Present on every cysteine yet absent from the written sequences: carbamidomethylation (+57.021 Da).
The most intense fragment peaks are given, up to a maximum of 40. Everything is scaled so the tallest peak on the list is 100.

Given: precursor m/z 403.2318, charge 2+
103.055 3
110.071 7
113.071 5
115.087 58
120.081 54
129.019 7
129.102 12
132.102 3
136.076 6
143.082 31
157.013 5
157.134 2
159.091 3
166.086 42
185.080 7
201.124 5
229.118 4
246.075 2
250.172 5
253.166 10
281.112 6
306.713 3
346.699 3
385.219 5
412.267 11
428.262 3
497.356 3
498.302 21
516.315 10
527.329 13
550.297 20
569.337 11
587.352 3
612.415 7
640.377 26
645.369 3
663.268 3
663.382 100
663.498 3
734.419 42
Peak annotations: 166.086 is y_1, 281.112 is y_2, 550.297 is y_4, 663.382 is y_5, 734.419 is y_6, 143.082 is b_2, 412.267 is b_4, 640.377 is b_6, 645.369 is y_5-18, 115.087 is a_2, 201.124 is internal ID-28, 229.118 is internal ID, 385.219 is internal RID, 498.302 is internal LRID, 120.081 is imm. F
Call: AALRIDF
Assignment confidence: high
Close rivals: none close
Observed mass: 804.449 Da

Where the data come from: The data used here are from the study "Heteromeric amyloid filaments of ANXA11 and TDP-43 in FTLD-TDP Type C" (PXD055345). The sample was prepared from Homo sapiens. Sample details: material: prefrontal cortex, sarkosyl-insoluble filament extract; clinical group: FTLD-TDP type C; extract: sarkosyl-insoluble, chymotrypsin digest; fraction: 3. Digest: chymotrypsin. How were the spectra acquired? On Q Exactive Plus, using HCD.